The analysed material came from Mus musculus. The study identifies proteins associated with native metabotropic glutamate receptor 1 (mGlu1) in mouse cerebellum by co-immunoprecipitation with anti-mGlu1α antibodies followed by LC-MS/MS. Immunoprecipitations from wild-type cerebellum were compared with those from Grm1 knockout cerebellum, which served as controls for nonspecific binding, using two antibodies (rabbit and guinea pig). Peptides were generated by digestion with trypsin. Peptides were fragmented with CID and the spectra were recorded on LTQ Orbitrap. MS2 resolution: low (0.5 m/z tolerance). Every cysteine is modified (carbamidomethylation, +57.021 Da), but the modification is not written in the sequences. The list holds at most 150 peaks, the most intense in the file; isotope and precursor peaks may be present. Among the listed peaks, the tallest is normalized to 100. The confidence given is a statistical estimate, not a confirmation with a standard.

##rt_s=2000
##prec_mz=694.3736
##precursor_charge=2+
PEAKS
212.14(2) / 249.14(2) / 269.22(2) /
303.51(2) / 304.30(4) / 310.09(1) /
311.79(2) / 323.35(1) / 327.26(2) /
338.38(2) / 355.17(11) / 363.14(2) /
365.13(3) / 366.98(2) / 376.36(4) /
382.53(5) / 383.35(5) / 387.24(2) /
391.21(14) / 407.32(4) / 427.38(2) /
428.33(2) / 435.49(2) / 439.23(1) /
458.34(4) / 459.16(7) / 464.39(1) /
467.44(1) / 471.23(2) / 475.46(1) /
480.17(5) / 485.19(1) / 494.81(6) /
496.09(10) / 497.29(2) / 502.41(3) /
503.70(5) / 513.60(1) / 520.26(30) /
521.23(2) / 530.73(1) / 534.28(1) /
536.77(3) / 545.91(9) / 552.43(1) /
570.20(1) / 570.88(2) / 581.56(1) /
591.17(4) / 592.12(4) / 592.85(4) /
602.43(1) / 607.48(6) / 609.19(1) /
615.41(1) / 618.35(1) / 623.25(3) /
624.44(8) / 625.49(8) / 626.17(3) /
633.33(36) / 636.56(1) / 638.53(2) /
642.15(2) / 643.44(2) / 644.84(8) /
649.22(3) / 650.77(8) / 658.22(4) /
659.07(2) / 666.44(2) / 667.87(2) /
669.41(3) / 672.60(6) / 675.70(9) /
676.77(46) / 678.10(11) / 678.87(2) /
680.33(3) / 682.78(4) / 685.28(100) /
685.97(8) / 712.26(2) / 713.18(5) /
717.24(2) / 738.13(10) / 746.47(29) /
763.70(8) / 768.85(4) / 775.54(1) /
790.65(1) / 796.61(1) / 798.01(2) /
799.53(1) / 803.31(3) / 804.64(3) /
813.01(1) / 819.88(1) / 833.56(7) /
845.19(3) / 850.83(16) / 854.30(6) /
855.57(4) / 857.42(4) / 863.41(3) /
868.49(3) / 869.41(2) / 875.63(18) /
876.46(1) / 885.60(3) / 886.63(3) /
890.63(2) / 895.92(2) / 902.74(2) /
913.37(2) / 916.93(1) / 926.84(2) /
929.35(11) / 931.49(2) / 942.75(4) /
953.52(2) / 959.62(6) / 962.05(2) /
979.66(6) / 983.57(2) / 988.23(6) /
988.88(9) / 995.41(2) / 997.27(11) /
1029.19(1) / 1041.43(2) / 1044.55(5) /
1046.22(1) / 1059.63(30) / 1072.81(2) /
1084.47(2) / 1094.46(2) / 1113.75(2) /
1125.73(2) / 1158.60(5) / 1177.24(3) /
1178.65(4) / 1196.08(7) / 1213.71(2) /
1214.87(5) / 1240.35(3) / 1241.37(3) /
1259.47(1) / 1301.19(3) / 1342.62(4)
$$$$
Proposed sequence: QTVALELLESER
ID confidence: 0.99
Molecular formula: C59H102N16O22
Calculated mass: 1386.7355 Da
Error: -2.0 ppm
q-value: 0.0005
Protein's organism: Mus musculus
Order not shown by the fragments: Q1-T2, A4-L5
Fragment annotation:
y2	304.30
y3	391.21
y4	520.26
y4 13C	521.23
b6-H2O	624.44
b6-NH3	625.49
y5	633.33
precursor-H2O++	685.28
y6	746.47
y7-H2O	857.42
b8	868.49
y7	875.63
y7 13C	876.46
b9-H2O	979.66
y9	1059.63
y10	1158.60
b11	1213.71